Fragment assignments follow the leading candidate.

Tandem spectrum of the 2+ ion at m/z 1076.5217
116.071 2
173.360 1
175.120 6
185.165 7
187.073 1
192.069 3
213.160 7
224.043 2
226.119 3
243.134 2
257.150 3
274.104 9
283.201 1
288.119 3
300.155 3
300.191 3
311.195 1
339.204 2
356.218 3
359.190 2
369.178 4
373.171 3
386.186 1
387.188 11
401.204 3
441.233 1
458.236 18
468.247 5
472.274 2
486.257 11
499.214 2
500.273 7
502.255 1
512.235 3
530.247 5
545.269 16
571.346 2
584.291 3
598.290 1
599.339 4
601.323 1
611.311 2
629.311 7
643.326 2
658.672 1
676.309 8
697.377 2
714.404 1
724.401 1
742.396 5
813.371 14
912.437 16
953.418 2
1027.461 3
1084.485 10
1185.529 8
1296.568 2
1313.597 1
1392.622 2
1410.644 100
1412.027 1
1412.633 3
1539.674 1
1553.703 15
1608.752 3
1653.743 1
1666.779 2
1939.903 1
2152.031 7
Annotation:
y1 +R 175.120
y4 +PGE 458.236
y5 +S 545.269
y6 +M 676.309
y7 +H 813.371
y8 +V 912.437
y9 +D 1027.461
y10 +G 1084.485
y11 +T 1185.529
y12 +Q 1313.597
y13 +P 1410.644
y14 +E(me) 1553.703
y15 +I 1666.779
y18 +SGE 1939.903
b2 +VL 213.160
b3 +S 300.191
b5 +GE 486.257
b6 +I 599.339
b7 +E(me) 742.396
y12-NH3 1296.568
y13-H2O 1392.622
b4-H2O 339.204
b5-H2O 468.247
a2 185.165
a6 571.346
a7 714.404
parent 2152.031
int GE 187.073
int PQ 226.119
int EI 243.134
int IE(me) 257.150
int SGE 274.104
int GEI 300.155
int E(me)PQ 369.178
int TGDV 373.171
int LSGE 387.188
int PQTGD 499.214
Putative peptide: VLSGEIE(me)PQTGDVHMSPGER
Match confidence: probable
Modifications: methylation on E7
Chemical formula: C90H146N26O33S
Theoretical neutral mass: 2151.0266 Da
Mass error: +1.0 ppm
Matched intensity: 81%
Bonds covered: 15 of 19
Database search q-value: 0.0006
Species: Bacillus subtilis
Neutral mass: 2151.029 Da
Residues the ladder does not order: V1-L2, G4-E5, P17-E19

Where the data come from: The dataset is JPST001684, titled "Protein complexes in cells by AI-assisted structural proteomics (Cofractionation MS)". Source organism: Bacillus subtilis subsp. subtilis str. 168. Experimental condition: strain: 168. The enzyme used for digestion was trypsin. For these measurements the instrument was Q Exactive.